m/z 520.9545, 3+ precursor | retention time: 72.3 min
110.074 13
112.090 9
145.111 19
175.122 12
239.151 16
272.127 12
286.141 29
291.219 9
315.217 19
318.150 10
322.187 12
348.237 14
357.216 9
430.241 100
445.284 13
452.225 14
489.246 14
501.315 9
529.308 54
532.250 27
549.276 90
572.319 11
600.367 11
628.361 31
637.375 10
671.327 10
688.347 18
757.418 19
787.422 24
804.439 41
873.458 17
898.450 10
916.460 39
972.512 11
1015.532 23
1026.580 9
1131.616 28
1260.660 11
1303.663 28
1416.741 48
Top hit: (+144.10)-LGDVVEVRPGYGR
How sure: firm
Other candidates: none found
Monoisotopic mass: 1559.8542 Da | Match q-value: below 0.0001 | Source protein: Large ribosomal subunit protein bL9 (rplI, B5EP97) | Location: 15-27 | Organism: Acidithiobacillus ferrooxidans | Measured neutral mass: 1559.842 Da | Order not shown by the fragments: V5-E6, V7-R8, G10-G12
Explained peaks:
  175.122 y1
  315.217 b2
  430.241 b3
  452.225 y4
  501.315 a4
  529.308 b4
  532.250 y5-NH3
  549.276 y5
  688.347 y6-NH3
  757.418 b6
  787.422 y7-NH3
  804.439 y7
  916.460 y8-NH3
  1015.532 y9-NH3
  1131.616 y10
  1303.663 y12

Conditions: The sample analysed here came from Acidithiobacillus ferrooxidans ATCC 53993. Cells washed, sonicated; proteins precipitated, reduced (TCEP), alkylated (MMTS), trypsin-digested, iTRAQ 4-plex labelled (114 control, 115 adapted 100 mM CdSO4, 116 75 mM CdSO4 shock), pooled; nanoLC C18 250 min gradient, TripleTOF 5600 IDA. Enzymatic digestion was performed using trypsin. What were the spectra measured on? TripleTOF 5600.